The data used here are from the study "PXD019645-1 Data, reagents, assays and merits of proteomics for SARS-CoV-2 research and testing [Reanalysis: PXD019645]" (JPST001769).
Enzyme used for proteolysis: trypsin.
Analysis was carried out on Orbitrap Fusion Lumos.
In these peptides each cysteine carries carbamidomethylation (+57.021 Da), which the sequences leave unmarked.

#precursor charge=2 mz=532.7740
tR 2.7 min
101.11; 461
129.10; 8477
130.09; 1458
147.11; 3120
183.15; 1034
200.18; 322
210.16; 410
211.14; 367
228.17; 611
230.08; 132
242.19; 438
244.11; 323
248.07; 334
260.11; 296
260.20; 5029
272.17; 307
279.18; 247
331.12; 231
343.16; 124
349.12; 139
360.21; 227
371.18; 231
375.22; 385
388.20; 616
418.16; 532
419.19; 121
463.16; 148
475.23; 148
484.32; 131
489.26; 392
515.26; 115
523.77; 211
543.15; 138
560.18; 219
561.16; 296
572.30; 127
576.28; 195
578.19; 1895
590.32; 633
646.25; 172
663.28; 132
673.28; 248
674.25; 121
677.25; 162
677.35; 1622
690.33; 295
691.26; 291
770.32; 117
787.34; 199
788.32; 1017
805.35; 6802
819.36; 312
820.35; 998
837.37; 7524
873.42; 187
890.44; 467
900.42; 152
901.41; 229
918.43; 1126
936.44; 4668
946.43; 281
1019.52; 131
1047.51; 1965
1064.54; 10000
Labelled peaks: 147.11: y(1) +K | 260.20: y(2) +L | 375.22: y(3) +D | 489.26: y(4) +N | 590.32: y(5) +T | 837.37: y(7) +CS | 419.19: y(7)++ | 936.44: y(8) +V | 228.17: b(2) +KV | 388.20: b(3) +C | 475.23: b(4) +S | 576.28: b(5) +T | 690.33: b(6) +N | 805.35: b(7) +D | 918.43: b(8) +L | 129.10: y(1)-H2O | 130.09: y(1)-NH3 | 242.19: y(2)-H2O | 819.36: y(7)-H2O | 820.35: y(7)-NH3 | 210.16: b(2)-H2O | 211.14: b(2)-NH3 | 371.18: b(3)-NH3 | 787.34: b(7)-H2O | 788.32: b(7)-NH3 | 900.42: b(8)-H2O | 901.41: b(8)-NH3 | 101.11: a(1) | 200.18: a(2) | 360.21: a(3) | 890.44: a(8) | 523.77: precursor-H2O++ | 1064.54: precursor | 230.08: internal ND | 248.07: internal CS | 260.11: internal VC | 331.12: internal TND | 343.16: internal NDL | 349.12: internal CST | 418.16: internal STND | 463.16: internal CSTN
Proposed peptide: KVCSTNDLK
Est. probability: 99%
Elemental formula: C43H77N13O16S
Calculated monoisotopic mass: 1063.5332 Da
Explained intensity: 85%
Bonds covered: 8 of 8
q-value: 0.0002
Measured neutral mass: 1063.533 Da